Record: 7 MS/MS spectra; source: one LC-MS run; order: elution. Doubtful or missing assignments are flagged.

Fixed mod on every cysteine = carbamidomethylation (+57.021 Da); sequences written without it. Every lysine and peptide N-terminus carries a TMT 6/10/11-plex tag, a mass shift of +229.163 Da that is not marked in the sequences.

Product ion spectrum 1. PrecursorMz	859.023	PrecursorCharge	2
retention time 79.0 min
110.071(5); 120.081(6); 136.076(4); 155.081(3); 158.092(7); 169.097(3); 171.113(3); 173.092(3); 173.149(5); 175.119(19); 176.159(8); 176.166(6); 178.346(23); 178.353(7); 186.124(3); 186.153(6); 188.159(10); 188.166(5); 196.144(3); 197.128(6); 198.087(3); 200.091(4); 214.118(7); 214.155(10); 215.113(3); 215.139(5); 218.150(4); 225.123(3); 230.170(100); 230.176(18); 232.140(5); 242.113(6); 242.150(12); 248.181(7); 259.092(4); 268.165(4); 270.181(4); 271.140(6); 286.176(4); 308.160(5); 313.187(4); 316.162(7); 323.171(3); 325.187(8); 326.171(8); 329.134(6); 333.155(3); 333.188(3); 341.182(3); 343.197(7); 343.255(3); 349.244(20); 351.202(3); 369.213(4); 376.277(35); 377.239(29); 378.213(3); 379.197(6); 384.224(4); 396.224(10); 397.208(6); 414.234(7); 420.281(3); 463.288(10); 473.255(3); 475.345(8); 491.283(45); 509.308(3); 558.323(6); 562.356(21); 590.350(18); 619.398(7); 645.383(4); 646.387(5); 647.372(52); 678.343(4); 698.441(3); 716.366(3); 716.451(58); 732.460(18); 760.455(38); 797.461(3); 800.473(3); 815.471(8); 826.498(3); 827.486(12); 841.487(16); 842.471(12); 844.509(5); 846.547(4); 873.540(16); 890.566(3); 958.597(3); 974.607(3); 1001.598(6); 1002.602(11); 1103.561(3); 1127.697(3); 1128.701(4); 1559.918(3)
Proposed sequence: FNVGLIQPGSVK (confidence 99%)
Formula: C74[13C]8H135N17[15N]2O20
Measured neutral mass: 1716.031 Da
Cleavage: one end was not made by the enzyme
Peak assignments: {"120.081": "immonium F", "155.081": "internal-PG", "171.113": "internal-GL", "186.124": "internal-NV-CO", "214.118": "internal-NV", "214.155": "internal-IQ-CO", "230.170": "intact tag", "242.113": "internal-PGS", "242.150": "internal-IQ", "270.181": "internal-VGL", "271.140": "internal-NVG", "341.182": "internal-PGSV", "349.244": "a1", "376.277": "y1", "377.239": "b1", "384.224": "internal-NVGL", "396.224": "internal-IQPG", "463.288": "a2", "475.345": "y2", "491.283": "b2", "562.356": "a3", "590.350": "b3", "619.398": "y4", "647.372": "b4", "698.441": "y5-H2O", "716.451": "y5", "732.460": "a5", "760.455": "b5", "826.498": "y6-H2O", "827.486": "y6-NH3", "844.509": "y6", "873.540": "b6", "1001.598": "b7", "1127.697": "y9"}

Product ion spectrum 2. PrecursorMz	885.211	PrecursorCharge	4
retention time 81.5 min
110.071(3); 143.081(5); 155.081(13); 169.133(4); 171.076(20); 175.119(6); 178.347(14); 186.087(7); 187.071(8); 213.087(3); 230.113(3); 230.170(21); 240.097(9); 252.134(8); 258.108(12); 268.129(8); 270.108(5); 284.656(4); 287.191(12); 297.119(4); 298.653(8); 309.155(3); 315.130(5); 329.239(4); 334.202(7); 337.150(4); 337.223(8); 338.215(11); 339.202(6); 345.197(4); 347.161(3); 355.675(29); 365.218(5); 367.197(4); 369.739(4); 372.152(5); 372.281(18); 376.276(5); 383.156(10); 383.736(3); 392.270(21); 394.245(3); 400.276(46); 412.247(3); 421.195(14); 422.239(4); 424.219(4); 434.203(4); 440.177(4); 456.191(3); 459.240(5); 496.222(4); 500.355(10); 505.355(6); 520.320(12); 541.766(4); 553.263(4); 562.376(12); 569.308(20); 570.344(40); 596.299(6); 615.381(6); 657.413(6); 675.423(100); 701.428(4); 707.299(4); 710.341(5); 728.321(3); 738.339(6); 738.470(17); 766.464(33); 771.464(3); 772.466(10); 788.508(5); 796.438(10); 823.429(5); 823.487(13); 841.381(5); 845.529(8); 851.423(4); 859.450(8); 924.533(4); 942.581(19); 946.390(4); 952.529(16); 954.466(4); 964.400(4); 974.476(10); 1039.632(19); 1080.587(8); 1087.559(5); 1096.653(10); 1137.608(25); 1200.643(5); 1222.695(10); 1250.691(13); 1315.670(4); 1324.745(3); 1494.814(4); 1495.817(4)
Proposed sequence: none found
Measured neutral mass: 3536.815 Da

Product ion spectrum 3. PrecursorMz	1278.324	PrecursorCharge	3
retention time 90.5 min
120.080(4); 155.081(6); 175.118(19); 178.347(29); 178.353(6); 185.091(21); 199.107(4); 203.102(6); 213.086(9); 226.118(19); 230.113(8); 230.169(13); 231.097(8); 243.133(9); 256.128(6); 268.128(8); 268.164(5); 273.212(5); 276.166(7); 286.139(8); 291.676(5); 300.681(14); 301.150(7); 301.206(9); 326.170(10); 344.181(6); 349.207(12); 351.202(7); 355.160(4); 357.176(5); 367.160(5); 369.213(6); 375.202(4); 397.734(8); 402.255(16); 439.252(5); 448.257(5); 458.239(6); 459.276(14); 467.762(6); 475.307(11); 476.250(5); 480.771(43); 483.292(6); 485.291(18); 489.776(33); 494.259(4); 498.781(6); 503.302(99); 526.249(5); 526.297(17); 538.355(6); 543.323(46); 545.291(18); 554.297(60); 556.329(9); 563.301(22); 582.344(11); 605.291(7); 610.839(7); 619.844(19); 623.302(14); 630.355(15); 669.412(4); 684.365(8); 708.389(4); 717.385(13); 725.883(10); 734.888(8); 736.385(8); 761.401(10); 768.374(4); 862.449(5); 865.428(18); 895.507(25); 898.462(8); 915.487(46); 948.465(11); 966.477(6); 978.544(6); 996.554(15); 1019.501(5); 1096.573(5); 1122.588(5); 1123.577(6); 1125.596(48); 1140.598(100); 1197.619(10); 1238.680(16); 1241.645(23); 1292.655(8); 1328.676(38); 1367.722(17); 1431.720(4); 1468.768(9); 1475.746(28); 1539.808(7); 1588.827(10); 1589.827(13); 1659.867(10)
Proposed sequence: ATTPPPTTELETATTTTTQALFSTPQPTSSPGLTR at M+1 (confidence 85%) or ATTPPPTTELETATTTTTQ[+0.9840]ALFSTPQPTSSPGLTR (confidence 10%)
The 1 Da shift has two readings: isotope or deamidation.
Formula: C163[13C]4H272N41[15N]O60
Measured neutral mass: 3831.950 Da (M+1 peak)
Peak assignments under the best match: {"120.080": "immonium F", "155.081": "internal-PG", "175.118": "y1", "185.091": "internal-SP", "199.107": "internal-TP", "203.102": "internal-TT", "213.086": "internal-TE-H2O", "226.118": "internal-PQ", "230.113": "internal-TQ", "230.169": "intact tag", "231.097": "internal-TE", "243.133": "internal-EL", "268.128": "internal-STP-H2O", "268.164": "internal-PGL", "273.212": "a1", "276.166": "y2", "286.139": "internal-STP", "301.150": "internal-TQA", "301.206": "b1", "326.170": "internal-TEL-H2O", "344.181": "internal-TEL", "369.213": "internal-PGLT", "402.255": "b2", "475.307": "a3", "485.291": "b3-H2O", "494.259": "internal-PPPTT", "503.302": "b3", "526.249": "internal-PPTTE", "526.297": "y5-NH3", "543.323": "y5", "582.344": "b4-H2O", "623.302": "internal-PPPTTE", "630.355": "y6", "717.385": "y7", "895.507": "b7", "898.462": "y9-NH3", "915.487": "y9", "978.544": "b8-H2O", "996.554": "b8", "1122.588": "y11-H2O", "1123.577": "y11-NH3", "1125.596": "b9", "1140.598": "y11", "1238.680": "b10", "1241.645": "y12", "1328.676": "y13", "1367.722": "b11", "1468.768": "b12", "1475.746": "y14", "1539.808": "b13", "1588.827": "y15", "1589.827": "y15 13C", "1659.867": "y16"}

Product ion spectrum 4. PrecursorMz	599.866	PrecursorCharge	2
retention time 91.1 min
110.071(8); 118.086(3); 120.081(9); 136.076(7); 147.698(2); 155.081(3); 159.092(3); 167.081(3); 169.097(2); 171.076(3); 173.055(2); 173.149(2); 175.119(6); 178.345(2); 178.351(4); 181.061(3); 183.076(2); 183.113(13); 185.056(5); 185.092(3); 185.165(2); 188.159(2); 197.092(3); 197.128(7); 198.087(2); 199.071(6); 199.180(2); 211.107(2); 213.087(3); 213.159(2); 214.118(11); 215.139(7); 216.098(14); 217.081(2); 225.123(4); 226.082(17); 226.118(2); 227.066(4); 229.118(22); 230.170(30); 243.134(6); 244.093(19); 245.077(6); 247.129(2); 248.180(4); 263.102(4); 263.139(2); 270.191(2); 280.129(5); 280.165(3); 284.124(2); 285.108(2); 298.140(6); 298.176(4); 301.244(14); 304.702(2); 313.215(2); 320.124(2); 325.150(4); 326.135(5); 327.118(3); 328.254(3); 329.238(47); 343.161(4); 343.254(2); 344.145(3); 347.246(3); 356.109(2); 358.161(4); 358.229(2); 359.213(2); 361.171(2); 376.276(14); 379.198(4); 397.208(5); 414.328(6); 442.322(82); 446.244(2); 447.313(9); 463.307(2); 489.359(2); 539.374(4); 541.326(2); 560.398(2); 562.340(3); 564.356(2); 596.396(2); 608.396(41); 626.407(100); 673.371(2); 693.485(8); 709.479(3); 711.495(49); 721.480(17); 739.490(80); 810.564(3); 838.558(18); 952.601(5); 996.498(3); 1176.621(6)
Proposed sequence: VLPSIVNEV (confidence 99%)
Formula: C52[13C]4H96N11[15N]O16
Measured neutral mass: 1197.717 Da
Cleavage: one end was not made by the enzyme
Peak assignments: {"118.086": "y1", "167.081": "internal-PS-H2O", "185.092": "internal-PS", "185.165": "internal-IV-CO", "213.159": "internal-IV", "214.118": "internal-VN", "216.098": "internal-NE-CO", "226.082": "internal-NE-H2O", "229.118": "y2-H2O", "230.170": "intact tag", "244.093": "internal-NE", "247.129": "y2", "280.165": "internal-LPS-H2O", "298.176": "internal-LPS", "301.244": "a1", "329.238": "b1", "343.161": "y3-H2O", "344.145": "y3-NH3", "361.171": "y3", "414.328": "a2", "442.322": "b2", "539.374": "b3", "608.396": "b4-H2O", "626.407": "b4", "711.495": "a5", "721.480": "b5-H2O", "739.490": "b5", "810.564": "a6", "838.558": "b6", "952.601": "b7"}

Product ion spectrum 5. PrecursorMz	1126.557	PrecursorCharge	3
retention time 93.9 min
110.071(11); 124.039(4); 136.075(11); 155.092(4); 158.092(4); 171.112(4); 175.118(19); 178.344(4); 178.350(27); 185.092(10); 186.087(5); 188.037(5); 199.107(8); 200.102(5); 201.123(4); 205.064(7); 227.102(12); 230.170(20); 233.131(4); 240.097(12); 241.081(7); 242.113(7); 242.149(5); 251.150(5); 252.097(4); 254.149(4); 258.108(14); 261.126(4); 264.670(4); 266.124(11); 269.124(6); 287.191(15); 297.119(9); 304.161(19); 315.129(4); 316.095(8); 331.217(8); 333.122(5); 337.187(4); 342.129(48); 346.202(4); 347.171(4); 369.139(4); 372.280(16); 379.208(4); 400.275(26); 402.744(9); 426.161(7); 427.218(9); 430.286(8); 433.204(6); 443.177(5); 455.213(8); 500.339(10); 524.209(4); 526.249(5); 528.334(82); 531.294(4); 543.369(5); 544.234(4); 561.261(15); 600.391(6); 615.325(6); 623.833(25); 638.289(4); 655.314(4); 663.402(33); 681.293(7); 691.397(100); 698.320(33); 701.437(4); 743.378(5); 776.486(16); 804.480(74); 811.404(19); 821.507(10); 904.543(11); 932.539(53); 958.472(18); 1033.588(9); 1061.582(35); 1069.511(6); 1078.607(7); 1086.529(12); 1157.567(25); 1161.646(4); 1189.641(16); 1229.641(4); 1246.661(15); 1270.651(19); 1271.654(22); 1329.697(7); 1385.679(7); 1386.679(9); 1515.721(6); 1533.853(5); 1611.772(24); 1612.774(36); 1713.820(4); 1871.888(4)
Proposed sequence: GIQYLQEQGM[+15.9949]LGTTPEDIAQFLHQEER at M+1 (confidence 98%)
Formula: C144[13C]4H231N38[15N]O49S
Measured neutral mass: 3376.649 Da (M+1 peak)
Peak assignments: {"110.071": "immonium H", "136.075": "immonium Y", "158.092": "y1-NH3", "171.112": "internal-LG", "175.118": "y1", "186.087": "internal-QG", "199.107": "internal-TP", "200.102": "internal-AQ", "205.064": "internal-GM[+15.9949]", "227.102": "internal-PE", "230.170": "intact tag", "233.131": "internal-M[+15.9949]L-CO", "240.097": "internal-QE-H2O", "242.149": "internal-IQ", "251.150": "internal-LH", "258.108": "internal-QE", "261.126": "internal-M[+15.9949]L", "266.124": "internal-HQ", "287.191": "b1", "297.119": "internal-EQG-H2O", "304.161": "y2", "315.129": "internal-EQG", "333.122": "internal-QGM[+15.9949]", "342.129": "internal-PED", "347.171": "internal-AQF", "372.280": "a2", "379.208": "internal-LHQ", "400.275": "b2", "433.204": "y3", "443.177": "internal-TPED", "455.213": "internal-PEDI", "500.339": "a3", "524.209": "internal-HQEE", "526.249": "internal-PEDIA", "528.334": "b3", "544.234": "y4-NH3", "561.261": "y4", "663.402": "a4", "681.293": "y5-NH3", "691.397": "b4", "698.320": "y5", "776.486": "a5", "804.480": "b5", "811.404": "y6", "904.543": "a6", "932.539": "b6", "958.472": "y7", "1033.588": "a7", "1061.582": "b7", "1069.511": "y8-NH3", "1086.529": "y8", "1157.567": "y9", "1161.646": "a8", "1189.641": "b8", "1229.641": "b9-NH3", "1246.661": "b9", "1270.651": "y10", "1271.654": "y10 13C", "1329.697": "b10-CH4SO", "1385.679": "y11", "1386.679": "y11 13C", "1611.772": "y13", "1612.774": "y13 13C"}

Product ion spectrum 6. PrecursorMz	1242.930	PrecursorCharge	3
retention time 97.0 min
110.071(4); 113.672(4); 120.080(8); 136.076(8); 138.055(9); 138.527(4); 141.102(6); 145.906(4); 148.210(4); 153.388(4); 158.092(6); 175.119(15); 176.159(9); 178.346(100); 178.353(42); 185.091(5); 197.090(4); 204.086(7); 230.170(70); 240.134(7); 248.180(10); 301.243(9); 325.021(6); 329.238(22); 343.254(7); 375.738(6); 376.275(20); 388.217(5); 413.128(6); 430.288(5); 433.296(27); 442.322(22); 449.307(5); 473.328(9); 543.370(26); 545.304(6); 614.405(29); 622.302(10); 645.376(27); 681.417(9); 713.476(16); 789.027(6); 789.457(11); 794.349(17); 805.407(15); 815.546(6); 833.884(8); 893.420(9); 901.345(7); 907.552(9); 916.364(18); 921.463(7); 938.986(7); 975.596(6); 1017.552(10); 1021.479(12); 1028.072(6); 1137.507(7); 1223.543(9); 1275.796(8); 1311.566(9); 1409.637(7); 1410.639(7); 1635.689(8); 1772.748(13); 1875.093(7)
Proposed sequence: NYDGDVQSDSVAQGYGSLGMM[+15.9949]TSVLVCPDGK at M+2 (confidence 70%) or NYDGDVQSDSVAQGYGSLGM[+15.9949]MTSVLVCPDGK at M+2 (confidence 20%)
The peaks do not settle the modification site.
Measured neutral mass: 3725.768 Da (M+2 peak)
Peak assignments under the best match: {"136.076": "immonium Y", "230.170": "intact tag", "376.275": "y1", "433.296": "y2", "622.302": "b3", "645.376": "y4", "794.349": "b5", "805.407": "y5", "893.420": "b6", "1017.552": "y7", "1021.479": "b7", "1223.543": "b9", "1409.637": "b11", "1410.639": "b11 13C"}

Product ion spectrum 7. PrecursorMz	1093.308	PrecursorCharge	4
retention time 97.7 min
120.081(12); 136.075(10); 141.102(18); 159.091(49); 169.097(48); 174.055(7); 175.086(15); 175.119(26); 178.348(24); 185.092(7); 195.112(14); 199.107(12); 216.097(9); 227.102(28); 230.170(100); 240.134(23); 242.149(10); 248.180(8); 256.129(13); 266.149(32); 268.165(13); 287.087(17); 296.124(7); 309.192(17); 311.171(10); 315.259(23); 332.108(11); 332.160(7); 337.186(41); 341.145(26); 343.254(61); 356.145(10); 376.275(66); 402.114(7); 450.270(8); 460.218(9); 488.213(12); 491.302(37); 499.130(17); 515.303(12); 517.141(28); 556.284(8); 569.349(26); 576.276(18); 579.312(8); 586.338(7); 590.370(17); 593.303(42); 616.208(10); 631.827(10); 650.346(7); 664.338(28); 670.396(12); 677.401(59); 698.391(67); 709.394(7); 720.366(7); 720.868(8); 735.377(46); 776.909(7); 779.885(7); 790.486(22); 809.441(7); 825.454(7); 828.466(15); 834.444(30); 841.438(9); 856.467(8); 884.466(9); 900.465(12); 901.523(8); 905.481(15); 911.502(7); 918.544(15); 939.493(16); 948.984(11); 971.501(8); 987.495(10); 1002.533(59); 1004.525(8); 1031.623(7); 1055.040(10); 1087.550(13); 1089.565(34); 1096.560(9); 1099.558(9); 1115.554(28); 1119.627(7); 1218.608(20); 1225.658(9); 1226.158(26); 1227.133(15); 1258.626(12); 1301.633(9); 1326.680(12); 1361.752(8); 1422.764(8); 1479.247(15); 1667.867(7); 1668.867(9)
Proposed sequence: REGHFM[+15.9949]PPELLQ[+0.9840]SQFETLEPPAAPENFIQISVDK (confidence 25%) or REGHFM[+15.9949]PPELLQSQ[+0.9840]FETLEPPAAPENFIQISVDK (confidence 15%) or REGHFMP[+15.9949]PELLQ[+0.9840]SQFETLEPPAAPENFIQISVDK (confidence 15%) or REGHFMPP[+15.9949]ELLQ[+0.9840]SQFETLEPPAAPENFIQISVDK (confidence 15%) or another sequence or form (confidence 30%)
The peaks do not settle the modification site.
Measured neutral mass: 4369.203 Da
Peak assignments under the best match: {"120.081": "immonium F", "230.170": "intact tag", "376.275": "y1", "491.302": "y2", "590.370": "y3", "677.401": "y4", "709.394": "b4", "720.366": "b10 2+", "720.868": "b10 2+ 13C", "776.909": "b11 2+", "790.486": "y5", "828.466": "a5", "841.438": "b12 2+", "856.467": "b5", "901.523": "y6-NH3", "918.544": "y6", "939.493": "b6-CH4SO", "948.984": "b14 2+", "1031.623": "y7", "1258.626": "b19 2+"}

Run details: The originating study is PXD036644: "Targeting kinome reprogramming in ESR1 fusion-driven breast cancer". Species in the dataset: Homo sapiens and Mus musculus. Sample details: material: patient-derived xenograft tumor; clinical group: ER-positive breast cancer; fraction: 04. Proteins were cut into peptides with trypsin. MS/MS on LTQ Orbitrap, fragmentation by HCD.